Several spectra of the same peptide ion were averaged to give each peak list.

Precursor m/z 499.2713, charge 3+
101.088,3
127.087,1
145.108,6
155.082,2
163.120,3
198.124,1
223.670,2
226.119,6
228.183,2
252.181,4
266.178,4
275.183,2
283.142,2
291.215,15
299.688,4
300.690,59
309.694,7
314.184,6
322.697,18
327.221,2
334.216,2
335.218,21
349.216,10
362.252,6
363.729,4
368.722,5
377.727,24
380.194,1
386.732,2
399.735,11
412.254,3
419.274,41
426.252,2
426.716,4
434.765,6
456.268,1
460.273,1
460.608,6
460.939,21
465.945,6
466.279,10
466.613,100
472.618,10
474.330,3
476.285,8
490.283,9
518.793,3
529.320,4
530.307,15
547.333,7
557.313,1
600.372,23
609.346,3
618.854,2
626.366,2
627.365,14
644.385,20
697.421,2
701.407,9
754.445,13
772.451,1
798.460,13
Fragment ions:
- 127.087: internal PG-28
- 145.108: intact tag
- 155.082: internal PG
- 198.124: internal PQ-28
- 226.119: internal PQ
- 266.178: b3(2+)
- 283.142: internal GPQ
- 291.215: y1
- 300.690: b4-98(2+)
- 314.184: y5-17(2+)
- 322.697: y5(2+)
- 349.216: b5-98(2+)
- 362.252: y2
- 377.727: b6-98(2+)
- 380.194: internal PGPQ
- 399.735: y7(2+)
- 419.274: y3
- 426.252: b7-98(2+)
- 426.716: b6(2+)
- 466.613: precursor-98(3+)
- 474.330: b2
- 490.283: b8-98(2+)
- 518.793: b9-98(2+)
- 529.320: y4-18
- 530.307: y4-17
- 547.333: y4
- 600.372: b4-98
- 627.365: y5-17
- 644.385: y5
- 697.421: b5-98
- 701.407: y6
- 754.445: b6-98
- 798.460: y7
Top hit: (+144.10)-GK(+144.10)GS(+79.97)PGPQGAK(+144.10)
Confidence in the match: near certain, 99%
Modifications: an iTRAQ 4-plex tag on the N-terminus, an iTRAQ 4-plex tag on K2, phosphorylation on S4 and an iTRAQ 4-plex tag on K11 | Chemical formula: C53[13C]9H107N17[15N]3O20P | Share of listed intensity explained: 76% | Backbone bonds with an ion: 9 of 10 | Residues whose order the peaks leave open: G1-K2

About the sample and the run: In terms of species, the sample is from Mus musculus. The peptide ions were fragmented by HCD.